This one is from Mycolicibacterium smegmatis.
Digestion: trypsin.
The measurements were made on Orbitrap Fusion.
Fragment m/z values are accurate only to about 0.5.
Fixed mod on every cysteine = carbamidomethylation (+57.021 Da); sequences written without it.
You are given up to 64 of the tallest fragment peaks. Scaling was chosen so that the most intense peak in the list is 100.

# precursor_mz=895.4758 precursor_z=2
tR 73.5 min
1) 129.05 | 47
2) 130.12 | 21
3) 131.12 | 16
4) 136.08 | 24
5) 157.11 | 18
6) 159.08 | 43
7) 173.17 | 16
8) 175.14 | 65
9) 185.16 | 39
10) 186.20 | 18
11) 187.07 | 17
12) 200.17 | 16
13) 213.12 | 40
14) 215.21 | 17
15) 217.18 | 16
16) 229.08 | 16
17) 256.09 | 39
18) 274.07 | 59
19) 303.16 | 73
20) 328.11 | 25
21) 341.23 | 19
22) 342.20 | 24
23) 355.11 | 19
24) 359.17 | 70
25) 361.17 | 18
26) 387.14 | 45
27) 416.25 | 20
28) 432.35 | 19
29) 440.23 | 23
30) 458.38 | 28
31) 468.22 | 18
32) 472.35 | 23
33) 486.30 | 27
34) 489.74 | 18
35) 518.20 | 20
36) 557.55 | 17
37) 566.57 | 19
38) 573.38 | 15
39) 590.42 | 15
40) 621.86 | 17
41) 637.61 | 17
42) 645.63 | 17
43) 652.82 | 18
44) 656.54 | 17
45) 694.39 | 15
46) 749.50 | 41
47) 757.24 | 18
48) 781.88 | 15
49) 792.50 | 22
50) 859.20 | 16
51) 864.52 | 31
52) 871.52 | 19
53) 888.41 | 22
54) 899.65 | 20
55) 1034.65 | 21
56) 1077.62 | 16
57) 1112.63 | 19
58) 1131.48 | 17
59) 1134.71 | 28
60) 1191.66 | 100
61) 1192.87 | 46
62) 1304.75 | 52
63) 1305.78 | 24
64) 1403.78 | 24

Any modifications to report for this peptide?
No, nothing to report.

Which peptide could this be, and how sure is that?
GTDIVLGGNVDFLADKR 99%

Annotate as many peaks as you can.
y1+	175.14
y2+	303.16
y6+	749.50
y7+	864.52
y9+	1077.62
y10+	1134.71
y11+	1191.66
y12+	1304.75
y12++	652.82
y13+	1403.78
b2+	159.08
b3+	274.07
b4+	387.14
b5+	486.30
y1-H2O+	157.11
y4-NH3+	472.35
b3-H2O+	256.09
b5-H2O+	468.22
a5+	458.38
y12+ 13C	1305.78

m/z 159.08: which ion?
It is b2+ at m/z 159.08: the first 2 residues (GT), charge 1+.

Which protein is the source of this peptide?
Protein translocase subunit SecA 1 (secA1, P71533), residues 488 to 504.